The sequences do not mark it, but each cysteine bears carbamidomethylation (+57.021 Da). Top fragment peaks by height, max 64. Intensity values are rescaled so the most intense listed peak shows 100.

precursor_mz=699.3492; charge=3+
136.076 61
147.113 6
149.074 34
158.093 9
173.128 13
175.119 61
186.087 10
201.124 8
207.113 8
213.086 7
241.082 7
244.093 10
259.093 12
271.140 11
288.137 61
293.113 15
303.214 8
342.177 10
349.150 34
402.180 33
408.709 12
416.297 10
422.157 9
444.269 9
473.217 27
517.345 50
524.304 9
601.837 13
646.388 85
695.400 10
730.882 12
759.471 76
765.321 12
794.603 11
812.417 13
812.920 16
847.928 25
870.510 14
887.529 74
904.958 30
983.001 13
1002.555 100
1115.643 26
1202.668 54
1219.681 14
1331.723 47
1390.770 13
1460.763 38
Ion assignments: 136.076 [immonium Y], 158.093 [y1-NH3+], 173.128 [internal-SL-CO], 175.119 [y1+], 186.087 [internal-NA], 201.124 [internal-SL], 241.082 [internal-EE-H2O], 244.093 [internal-DQ], 259.093 [internal-EE], 271.140 [internal-K(fo)N], 288.137 [b2+], 293.113 [internal-YE], 303.214 [y2+], 342.177 [internal-K(fo)NA], 349.150 [internal-NAY], 402.180 [b3+], 416.297 [y3+], 422.157 [internal-YEE], 444.269 [y7++], 473.217 [b4+], 517.345 [y4+], 601.837 [y10++], 646.388 [y5+], 730.882 [y12++], 759.471 [y6+], 765.321 [b6+], 812.417 [y13++], 812.920 [y13++ iso1], 847.928 [y14++], 870.510 [y7-NH3+], 887.529 [y7+], 904.958 [y15++], 983.001 [y16++], 1002.555 [y8+], 1115.643 [y9+], 1202.668 [y10+], 1331.723 [y11+], 1460.763 [y12+]
Proposed peptides: {"MK(fo)NAYEESLDQLETLKR": "85%", "(fo)-MKNAYEESLDQLETLKR": "5%"}
The site of the modification is ambiguous.
Precursor mass error: +0.1 ppm; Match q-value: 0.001; Observed mass: 2095.026 Da; Residues the ladder does not order: none

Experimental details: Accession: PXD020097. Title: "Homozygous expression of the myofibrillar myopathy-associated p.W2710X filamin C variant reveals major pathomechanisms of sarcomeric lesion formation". The origin of the sample is Mus musculus. For digestion, trypsin was used. The peptides were measured on Q Exactive.